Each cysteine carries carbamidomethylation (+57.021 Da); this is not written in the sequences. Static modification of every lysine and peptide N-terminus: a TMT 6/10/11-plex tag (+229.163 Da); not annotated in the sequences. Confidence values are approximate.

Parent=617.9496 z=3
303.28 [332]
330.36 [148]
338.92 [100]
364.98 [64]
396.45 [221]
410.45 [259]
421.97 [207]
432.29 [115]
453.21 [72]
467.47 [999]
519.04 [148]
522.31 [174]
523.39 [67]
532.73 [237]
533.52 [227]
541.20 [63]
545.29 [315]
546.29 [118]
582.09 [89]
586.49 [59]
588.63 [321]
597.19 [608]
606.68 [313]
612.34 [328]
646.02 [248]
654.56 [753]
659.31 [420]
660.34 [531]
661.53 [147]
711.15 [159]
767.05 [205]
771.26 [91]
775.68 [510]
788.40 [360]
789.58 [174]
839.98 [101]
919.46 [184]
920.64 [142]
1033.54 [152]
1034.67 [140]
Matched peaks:
303.28: y2 +QR
432.29: y3 +E
545.29: y4 +L
660.34: y5 +D
788.40: y6 +Q
919.46: y7 +M
1033.54: y8 +N
522.31: b2 +YE
659.31: b3 +H
330.36: b3(2+)
410.45: b4(2+) +C
467.47: b5(2+) +N
532.73: b6(2+) +M
654.56: b8(2+) +QD
711.15: b9(2+) +L
775.68: b10(2+) +E
597.19: y9(2+) or b7(2+)
612.34: p-H2O(3+)
523.39: b2 iso1
546.29: y4 iso1
661.53: y5 iso1
789.58: y6 iso1
Peptide: YEHCNMQDLEQR [99%]
Formula: C73[13C]4H119N22[15N]O26S2
Calculated monoisotopic mass: 1850.8243 Da
Protein match: Glycine C-acetyltransferase (PAPYR_2308, A0ABQ8UQ35)

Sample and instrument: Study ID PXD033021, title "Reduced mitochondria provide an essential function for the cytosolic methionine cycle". This one is from Paratrimastix pyriformis. Conditions of this sample: material: cells; tmt channels: differential centrifugation subcellular fractions (LOPIT). The digestion used trypsin. Mass spectrometer: Orbitrap Fusion. Fragmentation method: CID. Fragment m/z values are accurate only to about 0.5.